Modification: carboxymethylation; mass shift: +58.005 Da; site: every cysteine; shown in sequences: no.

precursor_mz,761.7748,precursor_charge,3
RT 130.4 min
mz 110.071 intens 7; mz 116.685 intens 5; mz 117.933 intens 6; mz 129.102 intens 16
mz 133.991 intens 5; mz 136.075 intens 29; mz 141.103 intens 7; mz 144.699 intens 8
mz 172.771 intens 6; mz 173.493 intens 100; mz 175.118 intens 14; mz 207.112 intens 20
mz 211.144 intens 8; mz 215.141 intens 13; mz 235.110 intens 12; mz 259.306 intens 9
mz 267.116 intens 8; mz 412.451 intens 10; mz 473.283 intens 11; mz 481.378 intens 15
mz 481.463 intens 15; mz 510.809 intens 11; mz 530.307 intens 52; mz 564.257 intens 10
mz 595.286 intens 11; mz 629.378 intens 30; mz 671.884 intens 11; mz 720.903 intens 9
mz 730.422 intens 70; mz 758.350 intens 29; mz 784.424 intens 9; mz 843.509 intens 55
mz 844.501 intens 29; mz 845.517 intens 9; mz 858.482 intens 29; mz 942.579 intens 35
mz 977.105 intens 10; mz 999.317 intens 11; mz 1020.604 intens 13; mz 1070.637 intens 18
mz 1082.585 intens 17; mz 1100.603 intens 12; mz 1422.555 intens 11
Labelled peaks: 175.118 (y1) | 473.283 (y4) | 530.307 (y5) | 629.378 (y6) | 730.422 (y7) | 843.509 (y8) | 942.579 (y9) | 1070.637 (y10) | 235.110 (b2) | 1100.603 (b10) | 720.903 (b13^2) | 1082.585 (b10-H2O) | 207.112 (a2) | 211.144 (int. PL) | 215.141 (int. LT)
Possible sequences:
1) SFSPLKEPLTIQVLTVGNALR (0.99)
Modified residues: none
Elemental formula: C104H175N27O30
Precursor mass error: +1.2 ppm
Bond coverage: 10 of 20
Species: Homo sapiens
Neutral mass: 2282.303 Da

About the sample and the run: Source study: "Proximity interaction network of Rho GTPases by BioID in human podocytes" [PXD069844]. The sample under study is from Homo sapiens. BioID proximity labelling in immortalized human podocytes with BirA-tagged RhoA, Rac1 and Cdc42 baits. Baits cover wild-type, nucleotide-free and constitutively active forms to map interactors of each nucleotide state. The proteins were cleaved with trypsin. The mass spectrometer used for acquisition was Orbitrap Fusion.